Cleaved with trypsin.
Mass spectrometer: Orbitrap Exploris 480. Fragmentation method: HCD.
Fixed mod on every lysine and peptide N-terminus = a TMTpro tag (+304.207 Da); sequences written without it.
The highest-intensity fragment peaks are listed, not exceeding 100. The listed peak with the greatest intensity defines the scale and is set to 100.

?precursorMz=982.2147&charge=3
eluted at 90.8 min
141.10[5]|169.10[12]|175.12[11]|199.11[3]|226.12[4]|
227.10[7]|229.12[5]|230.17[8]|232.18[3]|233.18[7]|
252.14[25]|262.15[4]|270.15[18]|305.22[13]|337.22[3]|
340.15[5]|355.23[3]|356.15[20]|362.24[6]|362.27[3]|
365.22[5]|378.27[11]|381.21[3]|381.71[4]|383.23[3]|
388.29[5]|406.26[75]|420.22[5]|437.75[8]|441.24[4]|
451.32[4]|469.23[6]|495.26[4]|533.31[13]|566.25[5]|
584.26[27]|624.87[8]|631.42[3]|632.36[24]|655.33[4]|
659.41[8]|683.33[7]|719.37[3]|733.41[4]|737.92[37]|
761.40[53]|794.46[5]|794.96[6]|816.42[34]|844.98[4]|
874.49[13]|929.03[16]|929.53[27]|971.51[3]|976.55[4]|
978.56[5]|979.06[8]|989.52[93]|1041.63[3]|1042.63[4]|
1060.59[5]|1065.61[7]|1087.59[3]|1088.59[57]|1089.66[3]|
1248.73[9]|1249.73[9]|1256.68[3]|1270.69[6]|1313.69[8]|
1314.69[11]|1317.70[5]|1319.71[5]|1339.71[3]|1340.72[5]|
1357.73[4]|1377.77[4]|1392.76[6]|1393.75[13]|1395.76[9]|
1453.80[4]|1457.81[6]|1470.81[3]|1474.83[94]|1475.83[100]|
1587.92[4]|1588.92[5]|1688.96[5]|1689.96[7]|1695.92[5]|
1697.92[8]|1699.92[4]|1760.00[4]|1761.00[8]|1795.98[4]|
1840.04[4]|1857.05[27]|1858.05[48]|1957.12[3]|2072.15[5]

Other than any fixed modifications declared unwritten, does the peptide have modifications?
No, none.

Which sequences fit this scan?
TPEEIDVPATIPEKPGELSASR (99%)

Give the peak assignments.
{"internal-PA-CO": 141.10, "internal-PA": 169.10, "y1": 175.12, "internal-PE-CO": 199.11, "internal-PE": 227.10, "internal-ID": 229.12, "internal-PAT-H2O": 252.14, "y2": 262.15, "internal-PAT": 270.15, "cleaved tag": 305.22, "internal-PEE": 356.15, "a1": 378.27, "internal-PATI": 383.23, "b1": 406.26, "y4": 420.22, "internal-TIPE": 441.24, "internal-PEEI": 469.23, "y5": 533.31, "internal-PEEID": 584.26, "y9++": 624.87, "b3": 632.36, "internal-PEK": 659.41, "internal-PEEIDV": 683.33, "y7": 719.37, "a4": 733.41, "y11++": 737.92, "b4": 761.40, "y12++": 794.46, "y12++ isotope": 794.96, "y8": 816.42, "y13++": 844.98, "b5": 874.49, "y15++": 929.03, "y15++ isotope": 929.53, "b6-H2O": 971.51, "y16++": 978.56, "y16++ isotope": 979.06, "b6": 989.52, "a7": 1060.59, "b7": 1088.59, "y9": 1248.73, "y9 isotope": 1249.73, "b9": 1256.68, "b10-H2O": 1339.71, "b10": 1357.73, "y10": 1377.77, "y11-NH3": 1457.81, "b11": 1470.81, "y11": 1474.83, "y11 isotope": 1475.83, "y12": 1587.92, "y12 isotope": 1588.92, "y13": 1688.96, "y13 isotope": 1689.96, "y14": 1760.00, "y14 isotope": 1761.00, "y15": 1857.05, "y15 isotope": 1858.05}

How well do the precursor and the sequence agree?
The mass error is +5.9 ppm, as the calculated m/z is 982.2089.

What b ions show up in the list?
b1, b3, b4, b5, b6, b7, b9, b10 and b11.

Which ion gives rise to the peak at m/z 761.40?
m/z 761.40: b4, the first 4 residues (TPEE), charge 1+.